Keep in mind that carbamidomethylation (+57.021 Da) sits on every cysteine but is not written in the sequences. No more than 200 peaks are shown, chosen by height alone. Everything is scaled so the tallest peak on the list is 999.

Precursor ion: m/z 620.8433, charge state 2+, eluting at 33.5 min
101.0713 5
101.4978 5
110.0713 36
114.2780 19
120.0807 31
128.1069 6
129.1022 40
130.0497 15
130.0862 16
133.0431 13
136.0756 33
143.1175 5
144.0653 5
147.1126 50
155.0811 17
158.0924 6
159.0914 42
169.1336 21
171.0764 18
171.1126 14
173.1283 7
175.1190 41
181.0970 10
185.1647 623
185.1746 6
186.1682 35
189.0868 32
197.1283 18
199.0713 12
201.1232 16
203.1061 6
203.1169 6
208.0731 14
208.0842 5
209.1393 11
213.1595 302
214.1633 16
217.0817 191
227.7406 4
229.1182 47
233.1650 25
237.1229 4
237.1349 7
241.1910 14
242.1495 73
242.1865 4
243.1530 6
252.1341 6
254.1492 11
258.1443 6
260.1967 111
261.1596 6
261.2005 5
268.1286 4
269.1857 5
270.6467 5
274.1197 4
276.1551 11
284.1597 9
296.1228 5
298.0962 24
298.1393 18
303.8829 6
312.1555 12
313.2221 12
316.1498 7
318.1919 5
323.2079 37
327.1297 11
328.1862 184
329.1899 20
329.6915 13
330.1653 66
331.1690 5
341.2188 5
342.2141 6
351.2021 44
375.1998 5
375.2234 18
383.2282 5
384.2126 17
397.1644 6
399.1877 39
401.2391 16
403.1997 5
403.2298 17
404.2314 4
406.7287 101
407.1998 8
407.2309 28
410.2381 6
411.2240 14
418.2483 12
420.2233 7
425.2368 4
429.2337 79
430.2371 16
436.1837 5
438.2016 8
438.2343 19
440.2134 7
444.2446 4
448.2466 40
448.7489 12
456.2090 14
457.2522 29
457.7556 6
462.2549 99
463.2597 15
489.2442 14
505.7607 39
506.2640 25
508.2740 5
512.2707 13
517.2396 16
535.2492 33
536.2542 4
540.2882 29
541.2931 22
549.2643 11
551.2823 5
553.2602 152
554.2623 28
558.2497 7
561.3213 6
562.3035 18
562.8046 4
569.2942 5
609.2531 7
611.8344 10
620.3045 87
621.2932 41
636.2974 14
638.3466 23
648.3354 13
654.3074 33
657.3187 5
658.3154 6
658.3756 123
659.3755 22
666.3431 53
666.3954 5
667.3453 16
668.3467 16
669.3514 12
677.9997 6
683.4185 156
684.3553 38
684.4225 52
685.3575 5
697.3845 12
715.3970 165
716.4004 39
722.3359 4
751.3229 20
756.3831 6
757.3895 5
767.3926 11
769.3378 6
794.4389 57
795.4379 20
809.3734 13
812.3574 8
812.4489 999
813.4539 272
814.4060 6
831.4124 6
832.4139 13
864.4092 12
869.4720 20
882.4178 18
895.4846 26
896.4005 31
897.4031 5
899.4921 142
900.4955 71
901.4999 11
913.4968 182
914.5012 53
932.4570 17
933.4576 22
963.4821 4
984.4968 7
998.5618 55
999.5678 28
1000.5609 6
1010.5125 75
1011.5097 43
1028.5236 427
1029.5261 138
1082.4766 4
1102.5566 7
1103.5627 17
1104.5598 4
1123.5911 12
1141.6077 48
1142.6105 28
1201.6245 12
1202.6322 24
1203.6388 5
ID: VLDTPGPVSDLK
Assignment confidence: confident
Not ruled out: n/a
Molecular formula: C55H93N13O19 | Mass error: +0.8 ppm | Matched intensity: 72% | Bonds covered: 11 of 11 | Source protein: Titin (TTN, Q8WZ42) | Location: 19622-19633 | Observed mass: 1239.672 Da | Order not shown by the fragments: none
Marked peaks: {"129.1022": "y1-H2O", "130.0862": "y1-NH3", "147.1126": "y1", "155.0811": "int PG", "169.1336": "int PV-CO", "185.1647": "a2", "186.1682": "a2+i", "189.0868": "int DT-CO", "197.1283": "int PV", "199.0713": "int DT-H2O", "201.1232": "int LD-CO", "213.1595": "b2", "214.1633": "b2+i", "217.0817": "int DT", "229.1182": "int LD", "242.1865": "y2-H2O", "252.1341": "int PGP", "254.1492": "int GPV", "260.1967": "y2", "261.2005": "y2+i", "284.1597": "int PVS", "298.1393": "int SDL-H2O", "312.1555": "int LDT-H2O", "316.1498": "int SDL", "328.1862": "b3", "329.1899": "b3+i", "330.1653": "int LDT", "331.1690": "int LDT+i", "351.2021": "int PGPV", "375.2234": "y3", "399.1877": "int PVSD", "401.2391": "a4", "406.7287": "y8²⁺", "407.2309": "y8²⁺+i", "411.2240": "b4-H2O", "429.2337": "b4", "430.2371": "b4+i", "438.2343": "int PGPVS", "444.2446": "y4-H2O", "448.2466": "y9-H2O²⁺", "448.7489": "y9-H2O²⁺+i", "457.2522": "y9²⁺", "457.7556": "y9²⁺+i", "462.2549": "y4", "463.2597": "y4+i", "505.7607": "y10-H2O²⁺", "506.2640": "y10-H2O²⁺+i", "508.2740": "b5-H2O", "512.2707": "int PVSDL", "553.2602": "int PGPVSD", "554.2623": "int PGPVSD+i", "561.3213": "y5", "562.3035": "y11-H2O²⁺", "562.8046": "y11-H2O²⁺+i", "611.8344": "precursor-H2O²⁺", "658.3756": "y6", "659.3755": "y6+i", "697.3845": "y7-H2O", "715.3970": "y7", "716.4004": "y7+i", "794.4389": "y8-H2O", "795.4379": "y8-H2O+i", "812.4489": "y8", "813.4539": "y8+i", "895.4846": "y9-H2O", "913.4968": "y9", "914.5012": "y9+i", "963.4821": "b10-H2O", "1010.5125": "y10-H2O", "1011.5097": "y10-H2O+i", "1028.5236": "y10", "1029.5261": "y10+i", "1123.5911": "y11-H2O", "1141.6077": "y11", "1142.6105": "y11+i"}
Looks chimeric with: FICHVVGITYQHIDR (3+, m/z 619.99): y1 175.1190, b2 261.1596, y3 403.2298, y4 540.2882, b4 558.2497, b5 657.3187, y5 668.3467, b6 756.3831, y6 831.4124, y7 932.4570, y9 1102.5566, y10 1201.6245

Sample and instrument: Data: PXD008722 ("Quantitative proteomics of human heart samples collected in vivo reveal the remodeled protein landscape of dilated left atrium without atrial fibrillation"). Species: Homo sapiens. Recorded for this sample: material: right atrium biopsy; clinical group: mitral valve regurgitation; fraction: 6. The peptides result from digestion with trypsin. How were the spectra acquired? On Q Exactive, using HCD.